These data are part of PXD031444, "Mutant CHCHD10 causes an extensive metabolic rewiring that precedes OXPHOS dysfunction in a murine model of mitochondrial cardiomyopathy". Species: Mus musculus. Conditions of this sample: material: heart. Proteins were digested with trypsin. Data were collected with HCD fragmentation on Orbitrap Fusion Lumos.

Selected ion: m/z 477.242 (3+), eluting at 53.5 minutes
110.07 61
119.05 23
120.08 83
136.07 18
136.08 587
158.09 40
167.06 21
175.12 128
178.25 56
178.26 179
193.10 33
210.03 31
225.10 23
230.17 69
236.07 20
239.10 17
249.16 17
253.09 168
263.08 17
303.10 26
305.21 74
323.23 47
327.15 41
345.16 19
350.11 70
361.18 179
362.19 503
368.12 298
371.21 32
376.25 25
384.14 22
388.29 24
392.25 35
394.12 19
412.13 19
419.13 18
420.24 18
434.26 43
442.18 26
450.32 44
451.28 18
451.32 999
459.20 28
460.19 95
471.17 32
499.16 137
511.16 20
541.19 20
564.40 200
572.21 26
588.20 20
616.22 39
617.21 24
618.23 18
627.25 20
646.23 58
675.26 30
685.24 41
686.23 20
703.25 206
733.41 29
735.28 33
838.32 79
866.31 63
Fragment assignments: y1 = 451.32 | y2 = 564.40 | b2 = 253.09 | b3 = 368.12 | b4 = 499.16 | b5 = 646.23 | b6 = 703.25 | b7 = 866.31 | b3-H2O = 350.11 | b6-H2O = 685.24 | a2 = 225.10 | a4 = 471.17 | a5 = 618.23 | a6 = 675.26 | a7 = 838.32 | int. HDM = 384.14 | imm(H) = 110.07 | imm(F) = 120.08 | imm(Y) = 136.08 | tag ion = 305.21
Top hit: DHDMFGYIK(tmtpro) - 0.99
Modifications: a TMTpro tag on K9 | Calculated monoisotopic mass: 1428.7032 Da | Intensity explained: 60% | Bonds covered: 7 of 8 | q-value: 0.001 | Source protein: NADH dehydrogenase [ubiquinone] 1 subunit C2 (Ndufc2, Q9CQ54) | Order taken from the database: D1-H2